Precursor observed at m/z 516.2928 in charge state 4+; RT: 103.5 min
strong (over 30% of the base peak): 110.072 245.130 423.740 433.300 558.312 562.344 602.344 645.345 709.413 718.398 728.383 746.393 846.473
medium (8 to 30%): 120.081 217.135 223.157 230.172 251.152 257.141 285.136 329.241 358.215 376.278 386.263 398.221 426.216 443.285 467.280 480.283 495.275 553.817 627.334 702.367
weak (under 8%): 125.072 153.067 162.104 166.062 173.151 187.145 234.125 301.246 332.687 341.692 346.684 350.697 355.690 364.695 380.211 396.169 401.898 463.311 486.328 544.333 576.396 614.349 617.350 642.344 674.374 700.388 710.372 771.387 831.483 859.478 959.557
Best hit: (+229.16)-VGGDSTLPFLHFEGK(+229.16)
Confidence: confident
Competing matches: n/a
PTMs: a TMT 6/10/11-plex tag on the N-terminus and a TMT 6/10/11-plex tag on K15 | Formula: C90[13C]8H150N20[15N]2O26 | Explained intensity: 88% | Bond coverage: 14 of 14 | From protein: CO dehydrogenase/acetyl-CoA synthase delta subunit, TIM barrel (Dhaf_2793, B8FX98) | Protein positions: 35-49 | Species: Desulfitobacterium hafniense | Neutral mass: 2061.142 Da
Explained peaks: 376.278 = y1+, 433.300 = y2+, 562.344 = y3+, 709.413 = y4+, 846.473 = y5+, 423.740 = y5++, 959.557 = y6+, 480.283 = y6++, 553.817 = y7++, 602.344 = y8++, 401.898 = y8+++, 329.241 = b1+, 386.263 = b2+, 443.285 = b3+, 558.312 = b4+, 645.345 = b5+, 746.393 = b6+, 859.478 = b7+, 544.333 = y3-H2O+, 627.334 = b5-H2O+, 728.383 = b6-H2O+, 301.246 = a1+, 617.350 = a5+, 718.398 = a6+, 831.483 = a7+, 217.135 = int(PF-CO), 223.157 = int(LH-CO), 245.130 = int(PF), 251.152 = int(LH), 257.141 = int(HF-CO), 285.136 = int(HF), 358.215 = int(LPF), 398.221 = int(FLH), 495.275 = int(PFLH), 642.344 = int(PFLHF), 771.387 = int(PFLHFE), 110.072 = imm H, 120.081 = imm F, 230.172 = intact tag

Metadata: The sample was prepared from Desulfitobacterium hafniense DCB-2. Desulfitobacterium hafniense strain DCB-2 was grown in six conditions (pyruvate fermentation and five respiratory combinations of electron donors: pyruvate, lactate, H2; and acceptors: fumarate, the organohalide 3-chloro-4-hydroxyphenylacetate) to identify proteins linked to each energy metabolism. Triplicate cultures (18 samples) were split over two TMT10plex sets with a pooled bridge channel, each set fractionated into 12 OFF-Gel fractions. Digestion was done with trypsin. Spectra from Orbitrap Fusion Lumos, fragmentation method HCD.